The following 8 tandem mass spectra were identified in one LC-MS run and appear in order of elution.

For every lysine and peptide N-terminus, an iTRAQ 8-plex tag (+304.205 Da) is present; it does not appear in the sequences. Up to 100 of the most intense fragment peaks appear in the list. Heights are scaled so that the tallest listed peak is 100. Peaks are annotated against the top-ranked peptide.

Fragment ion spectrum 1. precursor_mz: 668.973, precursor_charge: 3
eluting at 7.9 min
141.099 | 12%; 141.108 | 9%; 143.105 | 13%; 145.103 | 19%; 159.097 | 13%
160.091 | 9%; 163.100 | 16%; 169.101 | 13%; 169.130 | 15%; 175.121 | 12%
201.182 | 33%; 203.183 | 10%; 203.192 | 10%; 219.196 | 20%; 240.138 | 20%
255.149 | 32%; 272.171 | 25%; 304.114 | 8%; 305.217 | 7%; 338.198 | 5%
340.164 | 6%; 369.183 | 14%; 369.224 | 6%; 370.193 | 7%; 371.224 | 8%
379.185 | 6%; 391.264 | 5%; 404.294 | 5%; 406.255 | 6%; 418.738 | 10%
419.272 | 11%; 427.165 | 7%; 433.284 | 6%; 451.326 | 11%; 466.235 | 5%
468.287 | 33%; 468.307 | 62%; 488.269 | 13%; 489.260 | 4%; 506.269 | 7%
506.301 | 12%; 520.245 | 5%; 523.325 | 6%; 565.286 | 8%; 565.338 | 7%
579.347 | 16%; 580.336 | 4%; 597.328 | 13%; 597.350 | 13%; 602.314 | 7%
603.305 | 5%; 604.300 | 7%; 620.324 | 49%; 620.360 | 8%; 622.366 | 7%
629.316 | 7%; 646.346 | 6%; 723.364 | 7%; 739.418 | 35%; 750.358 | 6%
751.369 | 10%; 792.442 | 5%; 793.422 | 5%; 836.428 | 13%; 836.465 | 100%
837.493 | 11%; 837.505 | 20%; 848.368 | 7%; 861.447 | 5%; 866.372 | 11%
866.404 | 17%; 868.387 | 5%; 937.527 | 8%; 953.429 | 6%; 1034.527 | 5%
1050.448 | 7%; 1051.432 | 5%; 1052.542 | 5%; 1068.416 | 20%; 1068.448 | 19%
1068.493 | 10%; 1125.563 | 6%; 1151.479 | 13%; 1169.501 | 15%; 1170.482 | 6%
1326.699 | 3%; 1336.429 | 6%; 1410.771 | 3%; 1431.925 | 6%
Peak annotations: {"175.121": "y1", "272.171": "y2", "468.287": "y4", "597.328": "y5", "739.418": "y7", "836.465": "y8", "418.738": "y8^2+", "937.527": "y9", "1052.542": "y10", "750.358": "y14^2+", "620.324": "b3", "751.369": "b4", "866.404": "b5", "953.429": "b6", "1068.448": "b7", "1169.501": "b8", "255.149": "y2-NH3", "1034.527": "y10-H2O", "488.269": "b2-H2O", "489.260": "b2-NH3", "602.314": "b3-H2O", "603.305": "b3-NH3", "1050.448": "b7-H2O", "1051.432": "b7-NH3", "1151.479": "b8-H2O", "391.264": "a1", "304.114": "SDT internal"}
Assignment: NSNMDSDTPAAEPVPR, confident, 99%
Cleavages seen: 12 of 15
Source protein: Pinin/SDK/MemA protein domain-containing protein (Ahy_B03g062162, A0A444ZTA1)
Location: 121-136
Residues whose order the peaks leave open: N1-S2, P13-V14

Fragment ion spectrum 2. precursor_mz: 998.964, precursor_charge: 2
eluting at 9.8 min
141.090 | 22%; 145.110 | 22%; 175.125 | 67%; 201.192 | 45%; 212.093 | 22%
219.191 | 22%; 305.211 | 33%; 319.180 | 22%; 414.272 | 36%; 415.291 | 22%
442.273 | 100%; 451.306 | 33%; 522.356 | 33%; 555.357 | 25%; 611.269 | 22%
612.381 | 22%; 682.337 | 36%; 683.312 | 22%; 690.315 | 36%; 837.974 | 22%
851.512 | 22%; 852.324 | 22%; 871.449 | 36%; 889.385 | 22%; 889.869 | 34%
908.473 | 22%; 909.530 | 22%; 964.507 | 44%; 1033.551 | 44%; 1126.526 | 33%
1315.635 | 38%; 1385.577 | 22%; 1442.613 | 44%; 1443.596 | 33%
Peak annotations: {"611.269": "y5", "1385.577": "y13", "1442.613": "y14", "442.273": "b1", "555.357": "b2", "612.381": "b3", "871.449": "b6", "1315.635": "b10", "414.272": "a1", "305.211": "whole tag"}
Assignment: HLGGSDDTVEAYESGR, fairly confident, 90%
Cleavages seen: 6 of 15
Residues whose order the peaks leave open: G4-D6, D7-E10, Y12-R16

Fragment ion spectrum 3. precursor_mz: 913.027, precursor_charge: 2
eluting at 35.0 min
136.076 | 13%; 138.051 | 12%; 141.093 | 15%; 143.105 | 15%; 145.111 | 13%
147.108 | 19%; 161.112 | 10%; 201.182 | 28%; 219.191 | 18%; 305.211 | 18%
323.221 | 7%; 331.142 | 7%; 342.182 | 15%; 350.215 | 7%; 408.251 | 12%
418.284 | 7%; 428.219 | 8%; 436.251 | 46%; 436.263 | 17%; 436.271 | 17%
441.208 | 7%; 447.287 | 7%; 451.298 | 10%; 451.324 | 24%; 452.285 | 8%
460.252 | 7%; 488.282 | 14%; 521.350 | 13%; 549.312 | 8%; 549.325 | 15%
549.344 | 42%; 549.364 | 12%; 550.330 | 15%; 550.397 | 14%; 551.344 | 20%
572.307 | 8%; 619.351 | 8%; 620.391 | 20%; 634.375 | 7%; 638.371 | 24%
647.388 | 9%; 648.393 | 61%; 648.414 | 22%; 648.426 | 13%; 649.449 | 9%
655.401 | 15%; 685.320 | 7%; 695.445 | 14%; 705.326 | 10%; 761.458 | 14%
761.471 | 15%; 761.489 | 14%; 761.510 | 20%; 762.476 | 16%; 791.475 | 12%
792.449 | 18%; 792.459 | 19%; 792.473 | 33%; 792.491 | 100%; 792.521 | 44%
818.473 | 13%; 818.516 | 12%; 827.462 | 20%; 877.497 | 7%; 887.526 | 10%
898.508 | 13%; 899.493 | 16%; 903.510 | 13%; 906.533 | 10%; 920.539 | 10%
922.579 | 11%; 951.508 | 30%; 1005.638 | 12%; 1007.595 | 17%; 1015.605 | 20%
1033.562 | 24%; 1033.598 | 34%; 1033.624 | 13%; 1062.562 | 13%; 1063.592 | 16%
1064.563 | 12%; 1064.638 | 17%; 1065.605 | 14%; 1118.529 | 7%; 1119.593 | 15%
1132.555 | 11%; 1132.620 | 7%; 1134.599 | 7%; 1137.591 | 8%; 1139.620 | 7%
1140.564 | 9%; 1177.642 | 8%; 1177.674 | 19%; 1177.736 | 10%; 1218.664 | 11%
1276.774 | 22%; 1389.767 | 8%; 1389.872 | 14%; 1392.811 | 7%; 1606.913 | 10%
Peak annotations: {"451.324": "y1", "695.445": "y3", "792.491": "y4", "920.539": "y5", "1007.595": "y6", "1177.674": "y8", "1276.774": "y9", "1389.872": "y10", "436.251": "b1", "549.344": "b2", "648.414": "b3", "761.489": "b4", "818.516": "b5", "1033.598": "b7", "903.510": "y5-NH3", "887.526": "b6-H2O", "1015.605": "b7-H2O", "408.251": "a1", "521.350": "a2", "342.182": "PPF internal"}
Assignment: MLVIGSQPPFK, confident, 99%
Cleavages seen: 9 of 10
Residues whose order the peaks leave open: P9-F10

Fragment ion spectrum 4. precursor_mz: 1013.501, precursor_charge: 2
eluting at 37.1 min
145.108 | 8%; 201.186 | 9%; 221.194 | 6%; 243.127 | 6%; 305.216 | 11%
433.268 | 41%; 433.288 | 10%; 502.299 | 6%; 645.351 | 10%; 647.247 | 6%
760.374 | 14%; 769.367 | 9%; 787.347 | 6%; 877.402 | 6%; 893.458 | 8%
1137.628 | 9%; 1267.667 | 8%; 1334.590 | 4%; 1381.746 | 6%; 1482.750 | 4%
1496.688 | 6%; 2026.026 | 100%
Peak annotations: {"1137.628": "y10", "1496.688": "y13", "433.268": "b1", "645.351": "b3", "760.374": "b4"}
Assignment: QPDDEFLAQVSMVSR, fairly confident, 90%
Cleavages seen: 5 of 14
Residues whose order the peaks leave open: F6-R15

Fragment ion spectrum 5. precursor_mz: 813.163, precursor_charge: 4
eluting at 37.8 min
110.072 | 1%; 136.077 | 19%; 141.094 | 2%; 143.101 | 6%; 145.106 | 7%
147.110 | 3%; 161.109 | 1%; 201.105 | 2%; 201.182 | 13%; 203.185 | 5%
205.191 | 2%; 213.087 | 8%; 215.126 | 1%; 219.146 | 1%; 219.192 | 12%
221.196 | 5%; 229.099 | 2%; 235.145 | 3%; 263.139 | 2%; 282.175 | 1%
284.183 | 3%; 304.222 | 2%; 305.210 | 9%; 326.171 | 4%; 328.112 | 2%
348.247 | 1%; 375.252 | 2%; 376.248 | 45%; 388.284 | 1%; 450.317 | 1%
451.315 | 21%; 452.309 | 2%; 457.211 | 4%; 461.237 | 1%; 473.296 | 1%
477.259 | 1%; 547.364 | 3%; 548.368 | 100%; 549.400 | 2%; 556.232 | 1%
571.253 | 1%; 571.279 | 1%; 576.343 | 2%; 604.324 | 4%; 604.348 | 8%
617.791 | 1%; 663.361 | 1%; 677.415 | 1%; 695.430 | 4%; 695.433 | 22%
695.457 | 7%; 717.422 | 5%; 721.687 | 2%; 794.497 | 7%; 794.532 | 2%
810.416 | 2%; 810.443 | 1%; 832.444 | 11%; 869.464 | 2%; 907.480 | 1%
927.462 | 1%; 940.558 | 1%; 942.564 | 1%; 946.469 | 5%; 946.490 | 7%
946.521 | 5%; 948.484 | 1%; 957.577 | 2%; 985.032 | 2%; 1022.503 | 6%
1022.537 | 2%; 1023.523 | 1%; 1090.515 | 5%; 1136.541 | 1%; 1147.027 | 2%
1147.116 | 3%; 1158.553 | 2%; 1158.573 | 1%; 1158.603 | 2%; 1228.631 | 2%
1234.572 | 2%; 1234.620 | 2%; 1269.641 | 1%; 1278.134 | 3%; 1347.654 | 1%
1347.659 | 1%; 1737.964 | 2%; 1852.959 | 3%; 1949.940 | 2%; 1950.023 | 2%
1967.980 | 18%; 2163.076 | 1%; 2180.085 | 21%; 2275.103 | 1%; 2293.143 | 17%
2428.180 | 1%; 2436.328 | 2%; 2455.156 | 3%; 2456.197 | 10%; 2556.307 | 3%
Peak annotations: {"451.315": "y1", "548.368": "y2", "695.433": "y3", "794.497": "y4", "957.577": "y5", "376.248": "b1", "473.296": "b2", "604.348": "b3", "717.422": "b4", "832.444": "b5", "946.490": "b6", "1158.573": "b8", "1737.964": "b10", "869.464": "b10^2+", "1852.959": "b11", "1967.980": "b12", "2180.085": "b14", "1090.515": "b14^2+", "2293.143": "b15", "2456.197": "b16", "1228.631": "b16^2+", "1278.134": "b17^2+", "940.558": "y5-NH3", "1950.023": "b12-H2O", "2163.076": "b14-NH3", "2275.103": "b15-H2O", "1269.641": "b17-NH3^2+", "348.247": "a1", "576.343": "a3", "201.105": "PM-CO internal", "213.087": "PD internal", "229.099": "PM internal", "235.145": "YV-CO internal", "263.139": "YV internal", "326.171": "PDL internal", "328.112": "DDP internal", "457.211": "PMID internal", "571.253": "PMIDN internal", "663.361": "KDD internal", "907.480": "PDFKD internal", "1022.503": "PDFKDD internal", "136.077": "imm(Y)", "305.210": "whole tag"}
Assignment: APMIDNPDFKDDPDLYVFPK, confident, 99%
Cleavages seen: 16 of 19
Residues whose order the peaks leave open: P7-D8, F9-K10, P13-D14

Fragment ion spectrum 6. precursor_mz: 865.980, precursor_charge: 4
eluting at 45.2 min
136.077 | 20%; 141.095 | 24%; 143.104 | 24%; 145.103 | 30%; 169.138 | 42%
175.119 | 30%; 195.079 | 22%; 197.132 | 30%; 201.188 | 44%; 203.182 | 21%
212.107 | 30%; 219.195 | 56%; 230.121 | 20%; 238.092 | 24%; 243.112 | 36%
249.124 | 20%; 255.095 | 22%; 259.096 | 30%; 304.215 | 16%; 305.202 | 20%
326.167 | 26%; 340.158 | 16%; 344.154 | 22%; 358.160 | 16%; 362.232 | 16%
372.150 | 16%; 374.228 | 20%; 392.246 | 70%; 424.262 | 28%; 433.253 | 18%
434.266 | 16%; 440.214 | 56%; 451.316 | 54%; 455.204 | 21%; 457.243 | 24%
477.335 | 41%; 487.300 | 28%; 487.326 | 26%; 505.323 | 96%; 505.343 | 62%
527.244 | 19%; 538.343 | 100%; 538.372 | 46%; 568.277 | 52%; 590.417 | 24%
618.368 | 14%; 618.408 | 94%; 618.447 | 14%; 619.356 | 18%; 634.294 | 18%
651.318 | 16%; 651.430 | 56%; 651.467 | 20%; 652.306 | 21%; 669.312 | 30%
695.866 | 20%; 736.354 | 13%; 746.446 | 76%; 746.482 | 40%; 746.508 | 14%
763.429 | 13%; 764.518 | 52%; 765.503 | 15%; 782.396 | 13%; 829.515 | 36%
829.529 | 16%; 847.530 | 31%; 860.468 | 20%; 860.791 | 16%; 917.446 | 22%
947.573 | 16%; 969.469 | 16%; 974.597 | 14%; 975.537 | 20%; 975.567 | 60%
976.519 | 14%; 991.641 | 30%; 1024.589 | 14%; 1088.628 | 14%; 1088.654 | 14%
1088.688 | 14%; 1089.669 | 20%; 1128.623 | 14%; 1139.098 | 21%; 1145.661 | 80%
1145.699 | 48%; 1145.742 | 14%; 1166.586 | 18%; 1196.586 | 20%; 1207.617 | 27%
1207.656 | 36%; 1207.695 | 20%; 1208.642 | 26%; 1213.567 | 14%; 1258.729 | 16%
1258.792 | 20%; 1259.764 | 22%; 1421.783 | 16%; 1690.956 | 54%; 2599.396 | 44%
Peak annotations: {"451.316": "y1", "538.343": "y2", "651.430": "y3", "764.518": "y4", "991.641": "y6", "392.246": "b1", "505.323": "b2", "618.408": "b3", "746.482": "b4", "847.530": "b5", "975.567": "b6", "1088.654": "b7", "1145.699": "b8", "746.508": "y4-H2O", "487.326": "b2-H2O", "829.515": "b5-H2O", "477.335": "a2", "590.417": "a3", "947.573": "a6", "344.154": "NQT internal", "372.150": "ENQ internal", "440.214": "PVEN internal"}
Assignment: SIIQTQLGIPVENQTLSTNQNLLLSK, confident, 99%
Cleavages seen: 13 of 25
Residues whose order the peaks leave open: I9-Q20, N21-L22

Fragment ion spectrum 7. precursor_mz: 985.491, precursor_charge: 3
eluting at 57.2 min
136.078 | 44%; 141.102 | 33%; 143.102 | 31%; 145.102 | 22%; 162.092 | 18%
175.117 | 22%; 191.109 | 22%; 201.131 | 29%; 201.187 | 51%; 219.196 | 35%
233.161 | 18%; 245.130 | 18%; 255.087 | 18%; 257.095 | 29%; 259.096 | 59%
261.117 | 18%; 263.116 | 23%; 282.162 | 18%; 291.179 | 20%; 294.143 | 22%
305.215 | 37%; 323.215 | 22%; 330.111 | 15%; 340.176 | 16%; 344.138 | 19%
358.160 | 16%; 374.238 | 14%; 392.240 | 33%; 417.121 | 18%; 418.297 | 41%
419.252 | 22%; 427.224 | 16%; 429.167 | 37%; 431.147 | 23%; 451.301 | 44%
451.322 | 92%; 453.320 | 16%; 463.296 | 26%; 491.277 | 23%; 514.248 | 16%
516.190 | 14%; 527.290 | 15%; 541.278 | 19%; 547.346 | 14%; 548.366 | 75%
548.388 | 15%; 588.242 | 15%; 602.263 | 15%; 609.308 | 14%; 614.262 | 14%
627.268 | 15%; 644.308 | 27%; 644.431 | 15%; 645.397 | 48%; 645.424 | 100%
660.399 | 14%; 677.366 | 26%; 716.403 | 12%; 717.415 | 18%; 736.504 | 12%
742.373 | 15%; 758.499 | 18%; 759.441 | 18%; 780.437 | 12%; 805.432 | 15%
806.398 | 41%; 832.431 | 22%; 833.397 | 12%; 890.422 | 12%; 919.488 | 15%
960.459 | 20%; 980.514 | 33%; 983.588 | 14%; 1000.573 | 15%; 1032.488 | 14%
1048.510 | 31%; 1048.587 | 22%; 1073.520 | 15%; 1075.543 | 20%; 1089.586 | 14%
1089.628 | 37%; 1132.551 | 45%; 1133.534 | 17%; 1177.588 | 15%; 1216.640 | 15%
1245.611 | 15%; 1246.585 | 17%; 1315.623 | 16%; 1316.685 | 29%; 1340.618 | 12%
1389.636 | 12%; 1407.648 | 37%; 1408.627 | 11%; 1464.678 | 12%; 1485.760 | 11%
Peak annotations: {"451.322": "y1", "548.366": "y2", "645.424": "y3", "323.215": "y3^2+", "758.499": "y4", "677.366": "b2", "806.398": "b3", "919.488": "b4", "1177.588": "b6", "1407.648": "b8", "1464.678": "b9", "1389.636": "b8-H2O", "463.296": "a1", "358.160": "EDL internal", "417.121": "EDDG internal"}
Assignment: WWELEEDDGEDLDFLLPPK, confident, 99%
Cleavages seen: 10 of 18
Residues whose order the peaks leave open: W1-W2, E10-L15

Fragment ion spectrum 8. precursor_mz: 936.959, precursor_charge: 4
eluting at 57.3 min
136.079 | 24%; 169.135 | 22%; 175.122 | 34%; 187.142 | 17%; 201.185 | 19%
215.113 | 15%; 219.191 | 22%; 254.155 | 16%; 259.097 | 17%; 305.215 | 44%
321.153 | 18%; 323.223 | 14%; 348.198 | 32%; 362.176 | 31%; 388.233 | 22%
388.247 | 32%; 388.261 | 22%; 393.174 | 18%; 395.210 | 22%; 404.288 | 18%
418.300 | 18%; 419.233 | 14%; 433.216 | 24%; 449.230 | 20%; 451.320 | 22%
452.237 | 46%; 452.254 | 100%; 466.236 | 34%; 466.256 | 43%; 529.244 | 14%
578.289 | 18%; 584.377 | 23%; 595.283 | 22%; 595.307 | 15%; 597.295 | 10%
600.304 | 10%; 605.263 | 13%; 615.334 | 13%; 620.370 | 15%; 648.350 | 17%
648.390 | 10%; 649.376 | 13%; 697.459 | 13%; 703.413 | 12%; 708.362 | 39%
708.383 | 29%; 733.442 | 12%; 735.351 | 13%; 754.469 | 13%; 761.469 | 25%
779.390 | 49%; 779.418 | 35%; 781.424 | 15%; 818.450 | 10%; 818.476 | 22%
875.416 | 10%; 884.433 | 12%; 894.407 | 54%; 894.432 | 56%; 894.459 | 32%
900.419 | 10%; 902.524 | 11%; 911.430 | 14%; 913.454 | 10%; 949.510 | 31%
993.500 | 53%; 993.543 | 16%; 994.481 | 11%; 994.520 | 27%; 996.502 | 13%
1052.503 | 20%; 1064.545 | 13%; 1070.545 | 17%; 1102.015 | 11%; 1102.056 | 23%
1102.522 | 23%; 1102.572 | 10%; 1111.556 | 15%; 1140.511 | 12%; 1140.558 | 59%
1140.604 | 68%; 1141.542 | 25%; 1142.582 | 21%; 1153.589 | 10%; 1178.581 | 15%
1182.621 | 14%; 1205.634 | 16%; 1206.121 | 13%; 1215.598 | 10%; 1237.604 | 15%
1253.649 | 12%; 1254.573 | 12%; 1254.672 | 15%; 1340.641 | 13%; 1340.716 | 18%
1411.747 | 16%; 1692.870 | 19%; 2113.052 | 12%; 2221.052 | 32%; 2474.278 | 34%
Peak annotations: {"175.122": "y1", "395.210": "y3", "466.236": "y4", "595.283": "y5", "708.362": "y6", "779.418": "y7", "894.432": "y8", "993.500": "y9", "1140.558": "y10", "1253.649": "y11", "1411.747": "y13", "452.254": "b1", "818.476": "b5", "949.510": "b6", "1692.870": "b13", "2221.052": "b18", "321.153": "y2-NH3", "1153.589": "y21-NH3^2+", "697.459": "b4-CH4SO", "1102.056": "b18-H2O^2+", "1102.522": "b18-NH3^2+", "2474.278": "b21-H2O", "1237.604": "b21-H2O^2+", "620.370": "a3", "305.215": "whole tag"}
Assignment: M(ox)PVLGMGTSVENRPSNETLASIFVDAIEAGYR, confident, 99%
Cleavages seen: 16 of 31
Residues whose order the peaks leave open: P2-G5, G7-R13, P14-T18, A20-S21, G30-Y31

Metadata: In terms of species, the sample is from Arachis hypogaea. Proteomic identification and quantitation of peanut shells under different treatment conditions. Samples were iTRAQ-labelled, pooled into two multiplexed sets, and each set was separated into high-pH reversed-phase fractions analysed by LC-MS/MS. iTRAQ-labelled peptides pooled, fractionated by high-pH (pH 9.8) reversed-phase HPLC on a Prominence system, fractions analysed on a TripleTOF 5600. Sample conditions: run type: fraction series; material: shell; extract: high-pH reversed-phase peptide fraction; itraq channels: mixed treatment conditions. The digesting enzyme was trypsin. MS used: TripleTOF 5600.